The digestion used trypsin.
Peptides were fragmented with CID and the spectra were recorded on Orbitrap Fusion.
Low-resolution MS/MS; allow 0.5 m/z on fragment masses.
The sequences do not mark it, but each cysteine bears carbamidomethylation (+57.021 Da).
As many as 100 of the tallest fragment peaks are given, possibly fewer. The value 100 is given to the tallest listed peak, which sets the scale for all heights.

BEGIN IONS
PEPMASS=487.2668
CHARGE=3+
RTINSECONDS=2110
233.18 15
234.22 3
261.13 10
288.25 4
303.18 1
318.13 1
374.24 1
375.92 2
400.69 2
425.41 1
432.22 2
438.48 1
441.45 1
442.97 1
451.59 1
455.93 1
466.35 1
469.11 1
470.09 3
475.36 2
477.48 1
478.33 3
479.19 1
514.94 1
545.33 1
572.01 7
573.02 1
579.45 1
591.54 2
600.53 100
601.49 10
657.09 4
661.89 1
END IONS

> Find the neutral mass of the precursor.
Using (m/z − 1.00728) × 3, the mass is 1458.779 Da.

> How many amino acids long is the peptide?
Peptide length = 12 residues.

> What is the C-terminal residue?
That is arginine (R).

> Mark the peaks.
y3 = 432.22, y9^2 = 572.01, y10^2 = 600.53, y11^2 = 657.09, b2 = 261.13, a2 = 233.18

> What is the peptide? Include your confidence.
FLGPNRETIEQR (0.99)

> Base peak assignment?
You are looking at y10^2 at m/z 600.53, which corresponds to the last 10 residues (GPNRETIEQR), charge 2+.